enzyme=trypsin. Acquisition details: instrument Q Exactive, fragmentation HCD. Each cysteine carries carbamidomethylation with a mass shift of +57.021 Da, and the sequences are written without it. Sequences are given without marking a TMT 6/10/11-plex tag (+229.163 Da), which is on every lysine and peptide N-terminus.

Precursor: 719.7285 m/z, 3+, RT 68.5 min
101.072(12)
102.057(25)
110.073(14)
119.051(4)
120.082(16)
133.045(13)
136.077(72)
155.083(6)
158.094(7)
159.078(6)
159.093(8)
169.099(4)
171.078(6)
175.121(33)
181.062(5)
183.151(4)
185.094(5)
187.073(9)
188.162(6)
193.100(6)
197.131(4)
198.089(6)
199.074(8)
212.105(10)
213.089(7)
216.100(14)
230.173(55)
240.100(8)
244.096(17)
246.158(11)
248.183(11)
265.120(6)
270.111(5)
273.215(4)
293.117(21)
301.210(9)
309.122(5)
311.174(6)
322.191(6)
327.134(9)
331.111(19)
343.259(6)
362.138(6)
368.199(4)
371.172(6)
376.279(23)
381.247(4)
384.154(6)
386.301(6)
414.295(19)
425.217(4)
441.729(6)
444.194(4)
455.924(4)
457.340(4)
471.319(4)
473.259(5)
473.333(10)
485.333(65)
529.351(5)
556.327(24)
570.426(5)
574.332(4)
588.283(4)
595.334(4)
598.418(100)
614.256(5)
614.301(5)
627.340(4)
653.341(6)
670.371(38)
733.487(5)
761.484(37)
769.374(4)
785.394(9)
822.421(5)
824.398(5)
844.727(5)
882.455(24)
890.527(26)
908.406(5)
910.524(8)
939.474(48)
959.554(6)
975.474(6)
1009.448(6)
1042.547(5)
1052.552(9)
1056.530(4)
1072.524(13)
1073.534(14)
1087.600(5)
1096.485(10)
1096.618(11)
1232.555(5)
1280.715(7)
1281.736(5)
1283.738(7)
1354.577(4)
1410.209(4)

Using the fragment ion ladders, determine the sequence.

From precursor m/z 719.7285 and charge 3+, the neutral mass comes to 2156.164 Da.

Take water plus a proton (19.018) as the start and read the y series from the C-terminus:
y1 175.121: +156.103 = R
y2 246.158: +71.037 = A
y(n) 556.327: +310.169 = a gap that this step does not resolve
y(n) 670.371: +114.044 = N
y(n) 785.394: +115.023 = D
y(n) 882.455: +97.061 = P
y(n) 939.474: +57.019 = G
y(n) 1052.552: +113.078 = L/I
From the last y ion up to MH+: 1104.62 = a gap that this step does not resolve

b ions: N-terminus first, starting mass one proton (1.007):
b1 301.210: +300.203 = A with the terminal +229.16
b2 414.295: +113.085 = L/I
b3 485.333: +71.038 = A
b4 598.418: +113.085 = L/I
b5 761.484: +163.066 = Y
b6 890.527: +129.043 = E

Joining the ladders at b 890.527 and y 1052.552: 215.10 = a mass that would fit N + T, or Q + S

Sequence with mass gaps: ALALYE[gap 215.10]LGPDN[gap 310.169]AR. I and L are not distinguished.

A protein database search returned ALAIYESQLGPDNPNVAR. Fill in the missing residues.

SQ accounts for the 215.10 gap (calc. 215.091).
PNV accounts for the 310.169 gap (calc. 310.164).
The whole peptide comes to 2156.143 Da, against 2156.164 measured.

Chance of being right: 99%
Assigned peaks: 101.07: immonium Q | 102.06: immonium E | 136.08: immonium Y | 155.08: int GP | 158.09: y1-NH3 | 175.12: y1 | 185.09: int PD-CO | 198.09: int SQ-H2O | 212.11: int NP | 213.09: int PD | 216.10: int SQ | 230.17: tag ion | 246.16: y2 | 265.12: int YE-CO | 270.11: int GPD | 273.22: a1 | 293.12: int YE | 301.21: b1 | 311.17: int PNV | 327.13: int PDN | 384.15: int GPDN | 386.30: a2 | 414.30: b2 | 425.22: int NPNV | 441.73: y8^2+ | 457.34: a3 | 485.33: b3 | 556.33: y5 | 570.43: a4 | 598.42: b4 | 653.34: y6-NH3 | 670.37: y6 | 733.49: a5 | 761.48: b5 | 785.39: y7 | 882.46: y8 | 890.53: b6 | 939.47: y9 | 959.55: b7-H2O | 1052.55: y10 | 1087.60: b8-H2O